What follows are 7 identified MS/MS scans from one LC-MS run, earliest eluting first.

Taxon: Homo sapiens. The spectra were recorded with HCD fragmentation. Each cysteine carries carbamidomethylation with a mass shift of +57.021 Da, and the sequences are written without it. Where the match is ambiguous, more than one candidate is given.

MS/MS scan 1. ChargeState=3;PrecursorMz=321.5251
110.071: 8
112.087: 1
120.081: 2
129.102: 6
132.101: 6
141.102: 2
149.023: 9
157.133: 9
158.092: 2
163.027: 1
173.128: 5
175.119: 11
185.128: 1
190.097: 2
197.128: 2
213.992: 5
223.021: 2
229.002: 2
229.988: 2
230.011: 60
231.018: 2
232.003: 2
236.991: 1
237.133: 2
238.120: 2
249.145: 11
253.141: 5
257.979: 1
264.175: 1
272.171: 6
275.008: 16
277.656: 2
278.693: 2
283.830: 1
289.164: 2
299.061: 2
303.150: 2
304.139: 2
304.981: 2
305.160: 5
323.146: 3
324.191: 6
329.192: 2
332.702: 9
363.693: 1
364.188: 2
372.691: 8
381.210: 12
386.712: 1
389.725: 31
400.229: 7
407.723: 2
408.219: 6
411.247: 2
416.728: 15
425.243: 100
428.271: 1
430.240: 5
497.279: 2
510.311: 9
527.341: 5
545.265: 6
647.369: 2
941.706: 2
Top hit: LANHVRPR [very high]
Calculated mass: 961.5570 Da | Mass error: -3.6 ppm | Intensity explained: 53% | Order not fixed by the main ion series: none
Labelled peaks: {"y7^2+": 425.243, "y6^2+": 389.725, "y7-17^2+": 416.728, "y6-17^2+": 381.210, "y1": 175.119, "y5^2+": 332.702, "y4-17": 510.311, "a2": 157.133, "imm(H)": 110.071, "y5-17^2+": 324.191, "y2": 272.171, "y4": 527.341, "ANH internal": 323.146, "y3-17": 411.247, "HV internal": 237.133, "y1-17": 158.092, "y5-17": 647.369, "imm(R-17)": 112.087, "y3": 428.271, "b2": 185.128, "y4^2+": 264.175, "y7^3+": 283.830}

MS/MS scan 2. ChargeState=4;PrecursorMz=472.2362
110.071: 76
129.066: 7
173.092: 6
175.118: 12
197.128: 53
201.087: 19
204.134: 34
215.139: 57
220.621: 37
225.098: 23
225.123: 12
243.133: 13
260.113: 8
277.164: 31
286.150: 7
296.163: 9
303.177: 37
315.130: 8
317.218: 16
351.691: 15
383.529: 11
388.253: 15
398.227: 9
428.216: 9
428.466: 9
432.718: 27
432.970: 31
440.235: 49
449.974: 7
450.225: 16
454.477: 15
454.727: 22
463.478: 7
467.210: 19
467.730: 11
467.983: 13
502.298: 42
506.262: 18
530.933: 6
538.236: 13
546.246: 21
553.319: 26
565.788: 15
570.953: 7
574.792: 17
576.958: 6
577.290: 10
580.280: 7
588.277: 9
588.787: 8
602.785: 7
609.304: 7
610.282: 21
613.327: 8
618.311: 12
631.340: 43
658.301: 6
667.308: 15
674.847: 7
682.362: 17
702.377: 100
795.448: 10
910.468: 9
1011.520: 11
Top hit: ASHNQLSHTDLELHQR [very high]
Calculated mass: 1884.9191 Da | Mass error: -1.8 ppm | Intensity explained: 58% | Order not fixed by the main ion series: N4-Q5
Labelled peaks: {"imm(H)": 110.071, "LE-28 internal": 215.139, "y3": 440.235, "y3^2+": 220.621, "y2": 303.177, "y14^4+ M+1": 432.970, "y4^2+": 277.164, "y14^4+": 432.718, "y4": 553.319, "SH internal": 225.098, "y15^4+ M+1": 454.727, "b10^2+": 546.246, "y8^2+": 506.262, "y5": 682.362, "y9^2+": 574.792, "y9-18^2+": 565.788, "b12^2+": 667.308, "y15^4+": 454.477, "b5": 538.236, "LE internal": 243.133, "prec-17^4+": 467.983, "LE-18 internal": 225.123, "y1": 175.118, "y10^2+": 618.311, "y8": 1011.520, "prec-18^4+": 467.730, "y9^3+": 383.529, "y6": 795.448, "y6^2+": 398.227, "y7": 910.468, "y10-18^2+": 609.304, "y2-17": 286.150, "b11^2+": 602.785, "y11^2+": 674.847, "b12-18^2+": 658.301, "y13^3+": 530.933}

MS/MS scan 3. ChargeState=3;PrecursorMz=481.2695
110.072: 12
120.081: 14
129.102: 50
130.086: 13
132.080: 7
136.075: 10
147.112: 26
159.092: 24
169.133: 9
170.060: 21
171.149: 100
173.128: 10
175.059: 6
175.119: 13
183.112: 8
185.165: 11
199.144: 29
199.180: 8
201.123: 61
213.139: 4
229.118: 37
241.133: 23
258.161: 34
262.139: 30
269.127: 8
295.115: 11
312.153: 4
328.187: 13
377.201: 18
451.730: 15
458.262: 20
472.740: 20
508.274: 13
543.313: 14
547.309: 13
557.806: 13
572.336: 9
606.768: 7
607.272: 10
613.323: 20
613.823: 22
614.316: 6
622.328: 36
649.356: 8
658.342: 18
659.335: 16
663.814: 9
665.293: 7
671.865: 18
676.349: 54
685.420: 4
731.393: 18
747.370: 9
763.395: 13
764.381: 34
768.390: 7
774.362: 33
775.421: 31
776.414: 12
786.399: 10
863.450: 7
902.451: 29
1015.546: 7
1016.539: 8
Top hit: VVEVIKDSNPVDK [very high]
Calculated mass: 1440.7824 Da | Mass error: +3.0 ppm | Intensity explained: 43% | Order not fixed by the main ion series: S8-N9, P10-V11
Labelled peaks: {"a2": 171.149, "y1-18": 129.102, "y11^2+": 622.328, "y7": 774.362, "y2": 262.139, "y8": 902.451, "b2": 199.144, "y1": 147.112, "y11-17^2+": 613.823, "y11-18^2+": 613.323, "y4": 458.262, "y12^2+": 671.865, "y6": 659.335, "y8^2+": 451.730, "y1-17": 130.086, "b3": 328.187, "y9^2+": 508.274, "y10^2+": 557.806, "y9": 1015.546, "PVD internal": 312.153}

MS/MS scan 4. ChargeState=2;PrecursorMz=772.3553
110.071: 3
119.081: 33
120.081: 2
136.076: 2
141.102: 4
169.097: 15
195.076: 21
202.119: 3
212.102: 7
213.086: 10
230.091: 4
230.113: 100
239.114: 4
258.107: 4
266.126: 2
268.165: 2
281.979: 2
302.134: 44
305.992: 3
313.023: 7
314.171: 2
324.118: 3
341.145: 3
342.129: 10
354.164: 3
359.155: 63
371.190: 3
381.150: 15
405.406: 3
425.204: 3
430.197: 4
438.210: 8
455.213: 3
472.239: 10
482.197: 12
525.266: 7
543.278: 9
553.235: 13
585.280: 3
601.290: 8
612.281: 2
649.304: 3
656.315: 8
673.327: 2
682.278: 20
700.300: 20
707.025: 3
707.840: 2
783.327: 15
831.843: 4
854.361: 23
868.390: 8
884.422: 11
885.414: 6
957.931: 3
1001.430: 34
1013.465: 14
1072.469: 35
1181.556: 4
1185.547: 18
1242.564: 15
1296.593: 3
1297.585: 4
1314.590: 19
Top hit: TQELAFATHQDPAD [very high]
Calculated mass: 1542.6951 Da | Mass error: +0.6 ppm | Intensity explained: 72% | Order not fixed by the main ion series: T1-Q2, H9-D11, P12-D14
Labelled peaks: {"b2": 230.113, "b3": 359.155, "y3": 302.134, "y10": 1072.469, "y9": 1001.430, "y8": 854.361, "y6": 682.278, "y12": 1314.590, "y11": 1185.547, "HQD internal": 381.150, "b11": 1242.564, "y7": 783.327, "PA internal": 169.097, "THQD internal": 482.197, "b3-17": 342.129, "b2-17": 213.086, "b4": 472.239, "b5": 543.278, "ATHQ internal": 438.210, "b2-18": 212.102, "b5-18": 525.266, "PA-28 internal": 141.102, "QE internal": 258.107, "TH internal": 239.114, "b3-18": 341.145, "b4-17": 455.213, "imm(H)": 110.071, "a2": 202.119, "QEL internal": 371.190, "y12-18": 1296.593, "HQ internal": 266.126, "ELA internal": 314.171, "imm(F)": 120.081}

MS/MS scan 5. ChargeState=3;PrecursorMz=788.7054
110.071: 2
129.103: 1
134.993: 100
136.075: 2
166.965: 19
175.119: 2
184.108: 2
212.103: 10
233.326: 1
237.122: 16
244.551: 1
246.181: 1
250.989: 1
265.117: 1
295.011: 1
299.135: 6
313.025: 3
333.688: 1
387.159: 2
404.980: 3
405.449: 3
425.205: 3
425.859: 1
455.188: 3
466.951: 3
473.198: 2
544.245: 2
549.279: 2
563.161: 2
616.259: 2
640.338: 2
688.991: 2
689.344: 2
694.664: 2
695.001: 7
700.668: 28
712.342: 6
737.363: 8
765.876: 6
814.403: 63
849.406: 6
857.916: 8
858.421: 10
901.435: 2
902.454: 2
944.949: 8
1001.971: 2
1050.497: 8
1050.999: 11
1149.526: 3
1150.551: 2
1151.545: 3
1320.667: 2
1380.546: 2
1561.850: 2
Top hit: TYPNSSSPGPGGLGGSVHYATMAR [very high]
Calculated mass: 2363.0964 Da | Mass error: -0.9 ppm | Intensity explained: 54% | Order not fixed by the main ion series: T1-Y2, P10-V17, A20-A23
Labelled peaks: {"y17^2+": 814.403, "y22^3+": 700.668, "a2": 237.122, "y22^2+ M+1": 1050.999, "y18^2+ M+1": 858.421, "GPG internal": 212.103, "y18^2+": 857.916, "y15^2+": 737.363, "y20^2+": 944.949, "y22^2+": 1050.497, "y6": 712.342, "y16^2+": 765.876, "PNS internal": 299.135, "y7": 849.406, "y7^2+": 425.205, "y19^2+": 901.435, "y21^2+": 1001.971, "y5": 549.279, "PNSSS internal": 473.198, "y1": 175.119, "imm(H)": 110.071, "imm(Y)": 136.075, "b2": 265.117}

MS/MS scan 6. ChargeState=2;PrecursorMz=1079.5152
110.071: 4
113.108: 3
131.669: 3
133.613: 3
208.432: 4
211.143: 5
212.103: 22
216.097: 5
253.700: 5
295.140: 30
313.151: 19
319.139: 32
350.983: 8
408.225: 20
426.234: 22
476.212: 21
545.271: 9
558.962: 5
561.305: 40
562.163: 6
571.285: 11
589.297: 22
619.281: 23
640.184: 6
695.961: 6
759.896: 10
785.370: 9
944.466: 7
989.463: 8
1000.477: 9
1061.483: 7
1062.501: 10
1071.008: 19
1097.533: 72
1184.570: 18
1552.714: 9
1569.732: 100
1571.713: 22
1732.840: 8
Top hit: LPNTYPNSSSPGPGGLGGSVHY [high]
Calculated mass: 2157.0127 Da | Mass error: +1.5 ppm | Intensity explained: 81% | Order not fixed by the main ion series: L1-P2, N3-T4, P6-S9, G12-L16, G17-V20, H21-Y22
Labelled peaks: {"y17": 1569.732, "y12": 1097.533, "a5": 561.305, "y2": 319.139, "PNT-18 internal": 295.140, "y6": 619.281, "PN internal": 212.103, "b4": 426.234, "b5": 589.297, "PNTY internal": 476.212, "b4-18": 408.225, "PNT internal": 313.151, "prec-17^2+": 1071.008, "y13": 1184.570, "b5-18": 571.285, "y17-17": 1552.714, "y11": 1000.477, "y17^2+": 785.370, "b10": 1061.483, "NT internal": 216.097, "b2": 211.143, "imm(H)": 110.071}

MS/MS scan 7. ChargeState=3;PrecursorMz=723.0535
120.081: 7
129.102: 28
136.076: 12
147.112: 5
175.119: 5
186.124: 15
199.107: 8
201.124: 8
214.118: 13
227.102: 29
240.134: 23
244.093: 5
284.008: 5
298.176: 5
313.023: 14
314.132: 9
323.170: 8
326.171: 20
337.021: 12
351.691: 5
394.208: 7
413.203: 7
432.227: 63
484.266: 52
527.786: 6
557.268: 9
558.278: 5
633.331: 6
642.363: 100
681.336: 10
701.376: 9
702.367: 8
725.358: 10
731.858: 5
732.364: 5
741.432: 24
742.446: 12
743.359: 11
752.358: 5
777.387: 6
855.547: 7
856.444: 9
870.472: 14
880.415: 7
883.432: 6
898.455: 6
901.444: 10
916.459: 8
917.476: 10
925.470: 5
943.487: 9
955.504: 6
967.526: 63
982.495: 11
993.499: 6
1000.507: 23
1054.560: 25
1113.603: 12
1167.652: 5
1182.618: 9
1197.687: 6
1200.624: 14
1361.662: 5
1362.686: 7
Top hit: EKPPQAYSVLSPEVPLPGMK [very high]
Calculated mass: 2166.1395 Da | Mass error: -0.4 ppm | Intensity explained: 70% | Order not fixed by the main ion series: E1-K2, P3-S8, P15-L16, P17-M19
Labelled peaks: {"y6": 642.363, "y4": 432.227, "y9": 967.526, "y9^2+": 484.266, "PE internal": 227.102, "y1-18": 129.102, "y10": 1054.560, "y7": 741.432, "b2-18": 240.134, "b9": 1000.507, "PEV internal": 326.171, "b11": 1200.624, "y8": 870.472, "imm(Y)": 136.076, "b9-18": 982.495, "b8": 901.444, "PPQAY internal": 557.268, "SPE internal": 314.132, "b11-18": 1182.618, "PE-28 internal": 199.107, "PPQ internal": 323.170, "LS internal": 201.124, "PPQA internal": 394.208, "SPEV internal": 413.203, "y18^2+": 955.504, "y10^2+": 527.786, "b8-18": 883.432, "b6-18": 633.331, "LSP internal": 298.176, "y11": 1167.652, "y1": 147.112}